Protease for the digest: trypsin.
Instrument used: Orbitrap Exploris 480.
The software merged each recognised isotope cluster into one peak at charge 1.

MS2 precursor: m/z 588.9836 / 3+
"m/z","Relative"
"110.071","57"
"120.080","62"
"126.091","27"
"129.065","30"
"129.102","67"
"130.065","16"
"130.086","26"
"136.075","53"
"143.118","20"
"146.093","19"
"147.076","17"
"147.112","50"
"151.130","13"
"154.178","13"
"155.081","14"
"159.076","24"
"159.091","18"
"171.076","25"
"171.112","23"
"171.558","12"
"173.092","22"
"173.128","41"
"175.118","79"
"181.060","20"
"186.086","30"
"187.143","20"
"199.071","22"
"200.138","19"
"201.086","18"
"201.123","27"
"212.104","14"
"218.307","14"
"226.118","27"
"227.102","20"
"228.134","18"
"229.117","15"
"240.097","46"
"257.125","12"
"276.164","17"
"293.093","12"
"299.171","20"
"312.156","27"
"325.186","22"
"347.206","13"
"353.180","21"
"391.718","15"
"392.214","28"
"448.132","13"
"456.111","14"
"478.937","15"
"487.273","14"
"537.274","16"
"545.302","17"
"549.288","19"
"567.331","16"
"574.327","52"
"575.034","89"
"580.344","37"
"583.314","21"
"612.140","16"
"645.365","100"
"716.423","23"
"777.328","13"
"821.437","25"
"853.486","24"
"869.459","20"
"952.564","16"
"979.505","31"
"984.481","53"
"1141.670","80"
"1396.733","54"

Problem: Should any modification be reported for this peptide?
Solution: No reportable modification.

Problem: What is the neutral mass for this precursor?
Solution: 1763.929 Da [(m/z − 1.00728) × 3].

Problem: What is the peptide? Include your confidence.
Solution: QQIANILDSHAATLNR
How sure: firm, 99%

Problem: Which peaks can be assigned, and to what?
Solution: {"y6": 645.365, "y1": 175.118, "imm. H": 110.071, "y9": 984.481, "y5": 574.327, "b2-17": 240.097, "b3-17": 353.180, "precursor-17^3+": 583.314, "int(IAN)": 299.171, "y8": 869.459, "y10^2+": 549.288, "b5-18": 537.274, "y7^2+": 391.718, "b2": 257.125}

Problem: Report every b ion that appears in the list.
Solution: b2.